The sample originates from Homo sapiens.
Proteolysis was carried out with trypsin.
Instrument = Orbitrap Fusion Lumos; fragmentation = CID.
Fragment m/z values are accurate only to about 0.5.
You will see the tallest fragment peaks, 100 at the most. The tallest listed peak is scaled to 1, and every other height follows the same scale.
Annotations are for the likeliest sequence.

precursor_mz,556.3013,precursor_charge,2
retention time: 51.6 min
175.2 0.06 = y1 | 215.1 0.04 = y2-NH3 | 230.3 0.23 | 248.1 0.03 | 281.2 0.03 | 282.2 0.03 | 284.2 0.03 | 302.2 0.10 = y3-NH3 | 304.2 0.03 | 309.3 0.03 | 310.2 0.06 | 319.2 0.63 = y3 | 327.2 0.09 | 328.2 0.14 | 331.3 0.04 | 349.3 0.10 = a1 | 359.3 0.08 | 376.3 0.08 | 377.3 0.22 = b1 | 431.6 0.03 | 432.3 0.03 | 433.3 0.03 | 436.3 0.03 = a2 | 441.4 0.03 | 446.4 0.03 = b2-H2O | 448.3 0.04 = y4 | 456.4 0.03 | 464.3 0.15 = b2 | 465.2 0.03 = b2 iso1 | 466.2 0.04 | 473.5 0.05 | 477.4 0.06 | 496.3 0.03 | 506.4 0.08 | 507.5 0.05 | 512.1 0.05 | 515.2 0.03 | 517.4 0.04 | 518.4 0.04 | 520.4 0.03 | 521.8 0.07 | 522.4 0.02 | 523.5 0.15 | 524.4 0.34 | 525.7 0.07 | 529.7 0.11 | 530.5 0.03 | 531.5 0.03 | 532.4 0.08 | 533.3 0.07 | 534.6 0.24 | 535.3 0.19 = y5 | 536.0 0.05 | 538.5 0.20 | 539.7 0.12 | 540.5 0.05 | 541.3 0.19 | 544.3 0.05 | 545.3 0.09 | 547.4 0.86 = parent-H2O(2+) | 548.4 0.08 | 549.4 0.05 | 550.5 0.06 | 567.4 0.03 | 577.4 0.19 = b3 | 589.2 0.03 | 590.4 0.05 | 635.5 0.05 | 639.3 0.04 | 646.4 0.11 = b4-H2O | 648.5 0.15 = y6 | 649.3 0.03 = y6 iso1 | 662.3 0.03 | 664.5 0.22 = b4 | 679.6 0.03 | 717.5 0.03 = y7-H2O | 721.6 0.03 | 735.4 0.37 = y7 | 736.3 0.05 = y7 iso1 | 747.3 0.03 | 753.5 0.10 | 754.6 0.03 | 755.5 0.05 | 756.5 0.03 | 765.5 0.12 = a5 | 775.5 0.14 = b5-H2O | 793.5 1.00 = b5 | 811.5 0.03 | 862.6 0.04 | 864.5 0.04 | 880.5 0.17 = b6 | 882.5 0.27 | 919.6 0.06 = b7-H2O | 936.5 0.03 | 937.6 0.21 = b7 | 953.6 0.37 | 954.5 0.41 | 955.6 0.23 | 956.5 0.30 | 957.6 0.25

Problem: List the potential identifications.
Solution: {"[TMT6plex]-FSLSESGR": "firm"}